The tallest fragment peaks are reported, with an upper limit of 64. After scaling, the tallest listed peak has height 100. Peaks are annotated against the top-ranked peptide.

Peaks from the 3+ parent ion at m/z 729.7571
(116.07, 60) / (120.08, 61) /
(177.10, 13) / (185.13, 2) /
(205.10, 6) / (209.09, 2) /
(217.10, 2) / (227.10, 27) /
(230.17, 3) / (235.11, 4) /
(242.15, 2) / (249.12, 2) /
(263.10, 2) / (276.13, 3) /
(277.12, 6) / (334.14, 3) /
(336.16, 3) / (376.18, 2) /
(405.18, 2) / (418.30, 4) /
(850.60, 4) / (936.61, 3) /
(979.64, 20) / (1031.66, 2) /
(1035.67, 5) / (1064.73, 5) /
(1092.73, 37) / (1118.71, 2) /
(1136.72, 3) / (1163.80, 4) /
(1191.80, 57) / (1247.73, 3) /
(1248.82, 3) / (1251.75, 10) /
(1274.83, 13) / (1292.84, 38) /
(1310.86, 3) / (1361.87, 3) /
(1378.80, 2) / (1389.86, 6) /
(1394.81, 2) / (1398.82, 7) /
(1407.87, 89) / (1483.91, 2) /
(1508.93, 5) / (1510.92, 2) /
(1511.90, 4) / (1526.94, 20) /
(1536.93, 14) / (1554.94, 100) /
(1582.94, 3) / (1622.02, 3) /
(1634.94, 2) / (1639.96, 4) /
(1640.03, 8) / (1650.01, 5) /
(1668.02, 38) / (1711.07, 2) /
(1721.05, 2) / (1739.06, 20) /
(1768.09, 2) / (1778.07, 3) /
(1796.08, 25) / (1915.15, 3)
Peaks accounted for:
mz,ion
116.07,y_1
418.30,b_1
850.60,b_2
979.64,b_3
1092.73,b_4
1191.80,b_5
1292.84,b_6
1407.87,b_7
1554.94,b_8
1668.02,b_9
1739.06,b_10
1796.08,b_11
227.10,y_2-H2O
1274.83,b_6-H2O
1389.86,b_7-H2O
1536.93,b_8-H2O
1650.01,b_9-H2O
1721.05,b_10-H2O
1778.07,b_11-H2O
1064.73,a_4
1163.80,a_5
1526.94,a_8
1640.03,a_9
1711.07,a_10
1768.09,a_11
177.10,internal GF-CO
185.13,internal LA
205.10,internal GF
235.11,internal N[+0.9840]F-CO
242.15,internal LAG
249.12,internal FE-CO
263.10,internal N[+0.9840]F
276.13,internal AGF
277.12,internal FE
334.14,internal GFE
405.18,internal AGFE
120.08,Imm-F
Sequence: [+304.2071]-LK[+304.2071]EIVTN[+0.9840]FLAGFEP (99%)
Calculated mass: 2186.2484 Da; Precursor mass error: +0.5 ppm; Cleavages seen: 12 of 13; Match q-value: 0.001; Neutral mass: 2186.249 Da

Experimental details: Organism of origin: Rattus norvegicus. Sample details: material: hippocampus; time: young adult (8 weeks old at start); tmt mix: ethanol gavage and water gavage rats; fraction: 10. The peptides come from proteins digested with trypsin. The instrument used was Q Exactive HF.